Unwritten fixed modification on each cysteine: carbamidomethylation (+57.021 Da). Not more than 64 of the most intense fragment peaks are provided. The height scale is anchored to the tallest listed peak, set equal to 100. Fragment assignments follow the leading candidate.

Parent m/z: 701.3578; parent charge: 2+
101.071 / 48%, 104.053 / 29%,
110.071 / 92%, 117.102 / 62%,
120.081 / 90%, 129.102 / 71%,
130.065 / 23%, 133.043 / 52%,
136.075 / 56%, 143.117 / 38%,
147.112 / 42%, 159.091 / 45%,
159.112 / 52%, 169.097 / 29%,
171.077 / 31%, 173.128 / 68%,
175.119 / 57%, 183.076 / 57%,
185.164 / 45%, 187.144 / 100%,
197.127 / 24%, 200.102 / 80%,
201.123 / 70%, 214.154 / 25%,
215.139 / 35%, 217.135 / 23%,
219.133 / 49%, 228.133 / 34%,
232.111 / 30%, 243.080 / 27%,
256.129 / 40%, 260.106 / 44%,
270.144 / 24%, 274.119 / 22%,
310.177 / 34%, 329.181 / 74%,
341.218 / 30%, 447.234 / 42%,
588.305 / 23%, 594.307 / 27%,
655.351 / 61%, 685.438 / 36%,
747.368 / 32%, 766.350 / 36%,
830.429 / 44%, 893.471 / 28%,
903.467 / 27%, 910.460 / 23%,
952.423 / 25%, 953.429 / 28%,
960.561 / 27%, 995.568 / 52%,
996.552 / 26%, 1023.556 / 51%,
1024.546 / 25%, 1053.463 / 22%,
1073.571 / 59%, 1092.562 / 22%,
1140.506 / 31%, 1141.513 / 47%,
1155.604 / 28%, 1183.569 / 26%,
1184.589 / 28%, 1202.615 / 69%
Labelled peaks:
* 219.133 = y2 +TV
* 747.368 = y7
* 903.467 = y8 +R
* 1073.571 = y10 +GL
* 1202.615 = y11 +E
* 200.102 = b2 +AQ
* 655.351 = b6
* 1023.556 = b10
* 201.123 = y2-H2O
* 183.076 = b2-NH3
* 256.129 = PGT internal
* 101.071 = immonium Q
* 133.043 = immonium C(cam)
ID: AQEGLRPGTLCTV - very strong, 99%
Mods: only the fixed ones; Chemical formula: C58H100N18O20S; Calculated monoisotopic mass: 1400.7082 Da; Intensity explained: 26%; Bond coverage: 6 of 12; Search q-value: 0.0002; Source protein: Cathepsin G (CTSG, P08311); Protein's organism: Homo sapiens; Measured neutral mass: 1400.701 Da; Peptide ends: one end was not made by the enzyme

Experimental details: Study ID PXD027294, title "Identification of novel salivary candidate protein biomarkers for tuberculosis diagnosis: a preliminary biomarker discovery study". Taxon: Homo sapiens. Sample details: material: saliva. Enzymatic digestion was performed using trypsin. Acquisition: HCD on Q Exactive.